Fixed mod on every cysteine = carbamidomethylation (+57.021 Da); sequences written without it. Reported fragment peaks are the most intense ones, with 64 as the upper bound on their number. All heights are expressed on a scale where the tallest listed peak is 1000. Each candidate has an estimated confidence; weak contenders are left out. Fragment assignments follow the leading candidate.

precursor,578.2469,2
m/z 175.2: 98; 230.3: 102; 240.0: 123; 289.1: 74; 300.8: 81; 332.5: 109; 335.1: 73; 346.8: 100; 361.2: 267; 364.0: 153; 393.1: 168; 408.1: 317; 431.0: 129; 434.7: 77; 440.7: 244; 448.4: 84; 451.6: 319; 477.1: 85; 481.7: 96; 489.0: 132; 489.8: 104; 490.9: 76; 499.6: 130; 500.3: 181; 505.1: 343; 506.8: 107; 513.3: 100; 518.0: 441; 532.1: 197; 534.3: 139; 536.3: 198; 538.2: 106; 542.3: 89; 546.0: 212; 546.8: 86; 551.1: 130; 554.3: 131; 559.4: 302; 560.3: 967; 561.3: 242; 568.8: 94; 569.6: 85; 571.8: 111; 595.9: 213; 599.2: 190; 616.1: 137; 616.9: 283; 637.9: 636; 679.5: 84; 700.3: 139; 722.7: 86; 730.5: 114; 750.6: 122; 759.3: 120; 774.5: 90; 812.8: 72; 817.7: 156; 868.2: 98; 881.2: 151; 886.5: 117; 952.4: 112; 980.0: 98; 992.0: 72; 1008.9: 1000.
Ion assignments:
518.0,y4+
616.9,y5+
637.9,b5+
881.2,b7+
992.0,b8-NH3+
364.0,a3+
Candidate: M[Oxidation]M[Oxidation]PFVNEQQ
Conf.: 80%
Other candidates: none of these 20%

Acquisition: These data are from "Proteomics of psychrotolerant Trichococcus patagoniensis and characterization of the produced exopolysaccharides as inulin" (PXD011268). organism=Trichococcus patagoniensis. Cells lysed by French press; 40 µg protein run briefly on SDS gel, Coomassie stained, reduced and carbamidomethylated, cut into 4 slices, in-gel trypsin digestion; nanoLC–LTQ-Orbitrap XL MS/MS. Sample conditions: strain: DSM 18806T; material: cells; treatment: growth at 0 °C; extract: French press lysate, in-gel tryptic digest; fraction: gel slice c. The digest was prepared with trypsin. Precursors were fragmented using CID. Fragment m/z values are accurate only to about 0.5.